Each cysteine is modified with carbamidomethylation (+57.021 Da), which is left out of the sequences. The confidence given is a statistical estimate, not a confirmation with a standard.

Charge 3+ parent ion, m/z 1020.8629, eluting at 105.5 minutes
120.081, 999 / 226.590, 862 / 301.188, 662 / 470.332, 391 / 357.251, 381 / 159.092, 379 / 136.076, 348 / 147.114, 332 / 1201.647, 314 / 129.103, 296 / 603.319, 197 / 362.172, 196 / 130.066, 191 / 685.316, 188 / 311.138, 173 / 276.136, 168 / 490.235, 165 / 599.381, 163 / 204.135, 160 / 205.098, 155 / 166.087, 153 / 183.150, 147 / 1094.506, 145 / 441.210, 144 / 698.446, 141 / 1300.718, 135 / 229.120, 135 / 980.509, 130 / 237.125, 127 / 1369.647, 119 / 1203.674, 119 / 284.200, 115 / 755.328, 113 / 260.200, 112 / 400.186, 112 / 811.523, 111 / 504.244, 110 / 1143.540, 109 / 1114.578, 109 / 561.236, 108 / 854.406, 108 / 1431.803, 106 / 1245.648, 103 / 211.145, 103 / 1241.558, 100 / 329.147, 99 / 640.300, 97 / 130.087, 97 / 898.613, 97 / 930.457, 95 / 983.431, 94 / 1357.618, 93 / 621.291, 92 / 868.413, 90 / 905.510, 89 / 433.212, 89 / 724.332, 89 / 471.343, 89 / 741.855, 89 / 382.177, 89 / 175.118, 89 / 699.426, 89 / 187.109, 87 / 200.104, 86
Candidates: {"IEDIDHEIEFQLFVETYQLVEPLIK": "confident"}
PTMs: none | Chemical formula: C143H218N30O44 | Mass error: -2.4 ppm | Cleavages seen: 12 of 24 | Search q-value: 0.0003 | Order not shown by the fragments: I1-H6, E7-E9, V14-Q18, P22-L23
Fragment assignments: {"imm. F": 120.08, "y1-18": 129.10, "y1-17": 130.09, "imm. Y": 136.08, "y1": 147.11, "y2": 260.20, "b6^2+": 362.17, "y4": 470.33, "y5": 599.38, "b10^2+": 621.29, "b11^2+": 685.32, "y6": 698.45, "b12^2+": 741.86, "y7": 811.52, "b9": 1094.51, "b10": 1241.56, "b11": 1369.65, "y12": 1431.80}

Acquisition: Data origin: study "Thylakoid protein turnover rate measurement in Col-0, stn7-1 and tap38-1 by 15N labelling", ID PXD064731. The sample was prepared from Arabidopsis thaliana. Digestion: trypsin. The fragmentation method was HCD, and the measurements were made on Orbitrap Exploris 240.